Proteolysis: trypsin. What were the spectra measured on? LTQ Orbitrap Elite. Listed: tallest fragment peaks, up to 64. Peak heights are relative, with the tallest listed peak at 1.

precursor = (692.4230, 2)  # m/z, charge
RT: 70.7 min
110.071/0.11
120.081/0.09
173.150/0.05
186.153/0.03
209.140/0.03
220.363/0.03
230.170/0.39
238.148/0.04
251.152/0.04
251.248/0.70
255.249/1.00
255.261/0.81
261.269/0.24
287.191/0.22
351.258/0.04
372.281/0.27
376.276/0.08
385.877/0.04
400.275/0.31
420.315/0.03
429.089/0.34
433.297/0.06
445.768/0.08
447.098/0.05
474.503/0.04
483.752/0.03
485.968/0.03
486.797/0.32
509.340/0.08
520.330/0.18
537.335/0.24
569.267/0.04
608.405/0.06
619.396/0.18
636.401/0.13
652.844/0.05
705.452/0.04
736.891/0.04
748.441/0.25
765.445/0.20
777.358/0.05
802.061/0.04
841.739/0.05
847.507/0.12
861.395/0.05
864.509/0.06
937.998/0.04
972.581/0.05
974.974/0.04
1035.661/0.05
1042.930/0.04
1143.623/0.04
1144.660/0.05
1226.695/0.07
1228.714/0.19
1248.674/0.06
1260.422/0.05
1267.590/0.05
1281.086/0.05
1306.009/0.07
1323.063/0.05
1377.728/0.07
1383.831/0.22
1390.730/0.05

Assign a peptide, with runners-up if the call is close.
#1 (+229.16)-GIHVEVSGK(+229.16): 99%

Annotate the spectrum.
110.071 [imm. H], 230.170 [intact tag], 287.191 [b1], 372.281 [a2], 376.276 [y1], 400.275 [b2], 433.297 [y2], 509.340 [a3], 520.330 [y3], 537.335 [b3], 608.405 [a4], 619.396 [y4], 636.401 [b4], 748.441 [y5], 765.445 [b5], 847.507 [y6], 864.509 [b6], 1383.831 [prec]

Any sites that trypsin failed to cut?
Zero.

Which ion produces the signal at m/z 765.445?
The signal at m/z 765.445 is annotated b5: the first 5 residues (GIHVE), charge 1+.

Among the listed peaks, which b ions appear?
b1, b2, b3, b4, b5 and b6.

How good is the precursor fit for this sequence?
The expected m/z is 692.4216, making the error +2.0 ppm.